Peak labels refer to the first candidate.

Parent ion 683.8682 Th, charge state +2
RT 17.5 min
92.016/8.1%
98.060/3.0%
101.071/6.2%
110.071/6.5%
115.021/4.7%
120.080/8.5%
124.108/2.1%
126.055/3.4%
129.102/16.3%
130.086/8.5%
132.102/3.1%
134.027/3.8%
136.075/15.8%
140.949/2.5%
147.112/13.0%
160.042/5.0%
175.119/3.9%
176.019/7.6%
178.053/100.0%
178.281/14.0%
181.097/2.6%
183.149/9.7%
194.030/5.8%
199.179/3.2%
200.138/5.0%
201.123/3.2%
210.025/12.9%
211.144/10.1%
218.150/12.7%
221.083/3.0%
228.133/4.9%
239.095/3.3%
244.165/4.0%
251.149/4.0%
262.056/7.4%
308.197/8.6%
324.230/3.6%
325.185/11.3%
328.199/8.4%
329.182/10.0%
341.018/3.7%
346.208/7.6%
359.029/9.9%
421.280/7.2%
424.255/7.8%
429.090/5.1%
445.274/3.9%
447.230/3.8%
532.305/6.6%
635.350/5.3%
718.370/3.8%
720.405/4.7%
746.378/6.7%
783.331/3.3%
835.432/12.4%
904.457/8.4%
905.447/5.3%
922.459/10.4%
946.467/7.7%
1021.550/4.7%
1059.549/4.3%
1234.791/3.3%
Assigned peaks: 147.112 [y1 +K], 218.150 [y2 +A], 346.208 [y3 +Q], 445.274 [y4 +V], 532.305 [y5 +S], 718.370 [y7 +AD], 946.467 [y9 +NN], 1059.549 [y10 +L], 635.350 [y12++ +PL], 308.197 [b3 +PPL], 421.280 [b4 +L], 720.405 [b7 +NNA], 835.432 [b8 +D], 922.459 [b9 +S], 1021.550 [b10 +V], 129.102 [y1-H2O], 130.086 [y1-NH3], 200.138 [y2-H2O], 201.123 [y2-NH3], 328.199 [y3-H2O], 329.182 [y3-NH3], 904.457 [b9-H2O], 905.447 [b9-NH3], 324.230 [internal PLL], 101.071 [imm(Q)]
Shortlist:
* PPLLNNADSVQAK [0.99]
Mass error: -2.5 ppm
Share of listed intensity explained: 37%
Cleavages seen: 10 of 12
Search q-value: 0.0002
Protein match: Poly [ADP-ribose] polymerase 1 (PARP1, P09874)
Location: 749-761
Neutral mass: 1365.722 Da
Order not fixed by the main ion series: P2-L3

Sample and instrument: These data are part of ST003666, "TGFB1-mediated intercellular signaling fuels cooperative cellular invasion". Derived from Homo sapiens. Sample conditions: material: conditioned medium; strain: leader subpopulation. Proteins were digested with trypsin. How were the spectra acquired? On Thermo Orbitrap Fusion Lumos Tribrid, using HCD.